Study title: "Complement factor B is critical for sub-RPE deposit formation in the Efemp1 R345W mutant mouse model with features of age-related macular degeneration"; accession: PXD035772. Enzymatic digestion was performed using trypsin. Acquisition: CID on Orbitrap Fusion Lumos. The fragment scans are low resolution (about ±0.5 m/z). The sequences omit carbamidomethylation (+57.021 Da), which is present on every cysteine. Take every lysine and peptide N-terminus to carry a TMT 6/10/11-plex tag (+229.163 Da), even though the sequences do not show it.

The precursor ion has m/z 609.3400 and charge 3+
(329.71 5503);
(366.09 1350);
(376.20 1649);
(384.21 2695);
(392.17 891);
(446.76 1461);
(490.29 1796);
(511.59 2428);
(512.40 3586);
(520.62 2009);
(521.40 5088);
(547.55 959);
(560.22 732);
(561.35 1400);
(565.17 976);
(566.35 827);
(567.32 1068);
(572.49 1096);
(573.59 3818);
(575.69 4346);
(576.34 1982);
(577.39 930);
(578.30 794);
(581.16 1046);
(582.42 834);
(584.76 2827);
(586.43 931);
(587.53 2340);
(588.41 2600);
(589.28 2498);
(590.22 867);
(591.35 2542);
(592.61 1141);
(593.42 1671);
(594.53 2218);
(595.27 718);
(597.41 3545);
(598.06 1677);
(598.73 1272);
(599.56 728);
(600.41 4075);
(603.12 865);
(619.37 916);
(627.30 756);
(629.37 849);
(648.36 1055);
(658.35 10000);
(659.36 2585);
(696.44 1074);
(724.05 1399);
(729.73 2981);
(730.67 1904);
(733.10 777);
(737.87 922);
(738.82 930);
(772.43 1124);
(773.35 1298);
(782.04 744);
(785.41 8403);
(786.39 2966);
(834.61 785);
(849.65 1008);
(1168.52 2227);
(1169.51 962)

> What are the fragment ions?
376.20 → y1
490.29 → y2
561.35 → y3
658.35 → y4
329.71 → y4++
786.39 → y5
521.40 → y8++
785.41 → b5
1168.52 → b9
584.76 → b9++
575.69 → b9-H2O++
659.36 → y4 13C
1169.51 → b9 13C

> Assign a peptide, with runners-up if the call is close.
VPTEEPGTQPANK - firm, 99%

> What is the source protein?
Ras association domain-containing protein 4 (Rassf4, Q8CB96), residues 104 to 116.